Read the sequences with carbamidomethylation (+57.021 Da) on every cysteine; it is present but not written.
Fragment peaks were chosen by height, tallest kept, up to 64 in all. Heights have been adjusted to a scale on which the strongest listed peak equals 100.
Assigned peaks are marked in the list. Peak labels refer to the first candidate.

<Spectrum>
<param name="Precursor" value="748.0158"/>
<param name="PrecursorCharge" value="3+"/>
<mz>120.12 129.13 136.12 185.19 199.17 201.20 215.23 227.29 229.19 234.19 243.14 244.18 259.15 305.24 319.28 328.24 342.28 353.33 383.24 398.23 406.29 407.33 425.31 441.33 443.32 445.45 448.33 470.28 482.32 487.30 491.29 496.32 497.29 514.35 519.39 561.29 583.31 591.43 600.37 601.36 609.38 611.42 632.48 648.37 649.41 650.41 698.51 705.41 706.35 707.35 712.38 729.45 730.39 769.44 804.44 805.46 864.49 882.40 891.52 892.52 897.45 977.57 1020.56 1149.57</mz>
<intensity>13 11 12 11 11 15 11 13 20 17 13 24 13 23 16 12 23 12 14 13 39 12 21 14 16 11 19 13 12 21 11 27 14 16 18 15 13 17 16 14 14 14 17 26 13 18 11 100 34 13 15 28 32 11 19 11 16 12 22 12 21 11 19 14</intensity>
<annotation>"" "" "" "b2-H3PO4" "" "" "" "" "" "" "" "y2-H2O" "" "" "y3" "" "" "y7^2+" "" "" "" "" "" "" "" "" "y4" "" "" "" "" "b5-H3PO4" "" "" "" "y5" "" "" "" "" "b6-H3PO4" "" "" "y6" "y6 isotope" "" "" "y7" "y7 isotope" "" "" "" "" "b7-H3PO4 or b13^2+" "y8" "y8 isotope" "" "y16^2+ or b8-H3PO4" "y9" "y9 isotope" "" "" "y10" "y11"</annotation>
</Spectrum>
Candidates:
- TT(ph)PVDLCLLEESVGSLEGSR	more likely than not
- T(ph)TPVDLCLLEESVGSLEGSR	less likely
Protein match: Protein mono-ADP-ribosyltransferase PARP4 (PARP4, Q9UKK3)
Location: 1493-1512
Species: Homo sapiens
Observed mass: 2241.026 Da

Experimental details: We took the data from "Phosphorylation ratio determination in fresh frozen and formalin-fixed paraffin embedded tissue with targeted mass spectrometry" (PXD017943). Sample origin: Homo sapiens. The sample: material: fresh frozen brain tissue; clinical group: normal brain. The mass spectrometer used for acquisition was Orbitrap Fusion Lumos. MS2 resolution: low (0.5 m/z tolerance).